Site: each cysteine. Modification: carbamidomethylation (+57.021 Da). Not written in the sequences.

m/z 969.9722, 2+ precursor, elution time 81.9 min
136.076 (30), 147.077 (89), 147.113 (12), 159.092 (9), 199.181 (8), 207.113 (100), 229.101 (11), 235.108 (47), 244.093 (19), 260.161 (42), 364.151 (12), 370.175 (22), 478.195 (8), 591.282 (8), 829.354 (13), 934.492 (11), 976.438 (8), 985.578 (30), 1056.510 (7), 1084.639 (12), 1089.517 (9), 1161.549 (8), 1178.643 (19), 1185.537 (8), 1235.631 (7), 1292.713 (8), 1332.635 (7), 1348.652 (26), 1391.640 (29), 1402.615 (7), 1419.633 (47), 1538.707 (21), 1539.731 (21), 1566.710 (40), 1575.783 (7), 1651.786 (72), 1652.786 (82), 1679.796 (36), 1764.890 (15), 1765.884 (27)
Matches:
* SFENLNNWREEFLIQ (99%)
Chemical formula: C88H127N23O27
Calculated mass: 1937.9272 Da
Mass error: +1.4 ppm
Explained intensity: 72%
Backbone bonds with an ion: 10 of 14
Precursor neutral mass: 1937.930 Da
Specificity: one end was not made by the enzyme
Assignments: {"147.077": "y1", "260.161": "y2", "934.492": "y7", "1348.652": "y10", "1575.783": "y12", "235.108": "b2", "364.151": "b3", "478.195": "b4", "591.282": "b5", "1161.549": "b9", "1419.633": "b11", "1566.710": "b12", "1679.796": "b13", "1402.615": "b11-NH3", "207.113": "a2", "1391.640": "a11", "1538.707": "a12", "1651.786": "a13", "244.093": "int(EN)", "159.092": "Imm-W", "1652.786": "a13 M+1"}

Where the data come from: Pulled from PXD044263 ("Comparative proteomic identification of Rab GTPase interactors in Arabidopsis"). organism=Arabidopsis thaliana. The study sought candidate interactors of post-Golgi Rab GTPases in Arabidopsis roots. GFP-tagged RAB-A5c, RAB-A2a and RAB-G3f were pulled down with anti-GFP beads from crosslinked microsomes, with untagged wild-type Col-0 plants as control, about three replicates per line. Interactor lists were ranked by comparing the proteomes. The sample: strain: Col-0; material: roots; treatment: naphthyl acetic acid; dose: 5 µM; time: 3 days after treatment (17 days growth); medium: 0.3x Murashige and Skoog, 1% sucrose, liquid; extract: anti-GFP co-immunoprecipitation of crosslinked microsomes. Proteins were cut into peptides with trypsin. The instrument in this experiment was Q Exactive.